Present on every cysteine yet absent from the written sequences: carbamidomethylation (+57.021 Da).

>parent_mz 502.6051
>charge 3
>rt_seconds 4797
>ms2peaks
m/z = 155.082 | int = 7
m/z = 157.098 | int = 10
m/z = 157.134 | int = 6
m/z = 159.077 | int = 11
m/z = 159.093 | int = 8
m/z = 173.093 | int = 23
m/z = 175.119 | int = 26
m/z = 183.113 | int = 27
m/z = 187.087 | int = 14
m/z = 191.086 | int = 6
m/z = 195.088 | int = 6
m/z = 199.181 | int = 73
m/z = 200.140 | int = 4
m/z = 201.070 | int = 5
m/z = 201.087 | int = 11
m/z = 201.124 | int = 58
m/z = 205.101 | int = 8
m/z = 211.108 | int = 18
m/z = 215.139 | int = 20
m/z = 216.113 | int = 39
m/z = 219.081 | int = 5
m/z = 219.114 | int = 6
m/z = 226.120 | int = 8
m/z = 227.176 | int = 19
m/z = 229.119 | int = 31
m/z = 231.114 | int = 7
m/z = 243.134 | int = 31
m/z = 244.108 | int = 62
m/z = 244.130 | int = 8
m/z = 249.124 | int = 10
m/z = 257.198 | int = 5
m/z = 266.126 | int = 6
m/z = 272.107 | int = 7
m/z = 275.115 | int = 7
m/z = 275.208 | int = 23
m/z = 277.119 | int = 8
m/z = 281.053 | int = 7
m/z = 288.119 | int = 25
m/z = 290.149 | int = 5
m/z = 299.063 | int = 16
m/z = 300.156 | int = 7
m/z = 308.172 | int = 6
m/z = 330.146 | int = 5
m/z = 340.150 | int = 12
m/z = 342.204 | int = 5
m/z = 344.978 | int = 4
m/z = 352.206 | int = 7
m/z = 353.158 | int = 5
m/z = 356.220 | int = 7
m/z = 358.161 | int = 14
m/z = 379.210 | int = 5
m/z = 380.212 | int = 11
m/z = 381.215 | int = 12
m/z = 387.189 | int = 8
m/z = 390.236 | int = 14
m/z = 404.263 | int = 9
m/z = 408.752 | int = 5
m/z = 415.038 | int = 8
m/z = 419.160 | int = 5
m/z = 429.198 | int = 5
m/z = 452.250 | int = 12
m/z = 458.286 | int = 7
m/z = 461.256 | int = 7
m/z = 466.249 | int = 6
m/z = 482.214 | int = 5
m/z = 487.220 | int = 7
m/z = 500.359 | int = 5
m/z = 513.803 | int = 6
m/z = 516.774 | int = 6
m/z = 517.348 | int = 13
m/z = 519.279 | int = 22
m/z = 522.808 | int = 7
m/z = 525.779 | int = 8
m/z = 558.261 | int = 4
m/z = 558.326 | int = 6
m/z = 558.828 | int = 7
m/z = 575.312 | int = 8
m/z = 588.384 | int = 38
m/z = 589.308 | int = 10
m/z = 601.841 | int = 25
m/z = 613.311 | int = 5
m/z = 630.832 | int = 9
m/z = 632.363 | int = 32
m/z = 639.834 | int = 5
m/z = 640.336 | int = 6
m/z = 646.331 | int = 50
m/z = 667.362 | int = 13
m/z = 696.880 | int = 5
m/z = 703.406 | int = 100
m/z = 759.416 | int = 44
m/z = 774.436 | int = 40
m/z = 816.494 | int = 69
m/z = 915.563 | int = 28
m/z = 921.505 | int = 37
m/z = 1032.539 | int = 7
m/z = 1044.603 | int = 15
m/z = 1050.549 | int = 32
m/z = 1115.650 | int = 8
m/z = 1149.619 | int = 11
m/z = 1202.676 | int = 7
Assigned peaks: 175.119 y1 +R, 404.263 y3 +TK, 517.348 y4 +L, 588.384 y5 +A, 703.406 y6 +D, 352.206 y6 2+, 816.494 y7 +L, 408.752 y7 2+, 915.563 y8 +V, 458.286 y8 2+, 1044.603 y9 +E, 522.808 y9 2+, 1115.650 y10 +A, 558.326 y10 2+, 1202.676 y11 +S, 601.841 y11 2+, 667.362 y12 2+ +M, 173.093 b2 +AT, 513.803 y9-H2O 2+, 155.082 b2-H2O, 288.119 int(SAE), 300.156 int(AEV), 342.204 int(EVL), 387.189 int(SAEV), 419.160 int(MSAE), 558.828 y10 2+ isotope
Rank 1: ATMSAEVLDALTKR (99%)
Modified residues: none; Calculated monoisotopic mass: 1504.7919 Da; Mass error: +1.0 ppm; Matched intensity: 30%; Precursor neutral mass: 1504.793 Da; Order not shown by the fragments: A1-T2, T12-K13
Likely also present: LLEVEFAALEDKK, 3+, precursor 502.28. Ions: 227.176 b2, 275.208 y2, 356.220 b3, 390.236 y3, 519.279 y4, 632.363 y5, 774.436 y7, 921.505 y8, 1050.549 y9, 1149.619 y10

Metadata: Material from Chlamydomonas reinhardtii was analysed. For digestion, trypsin was used. Spectra from Orbitrap Exploris 480.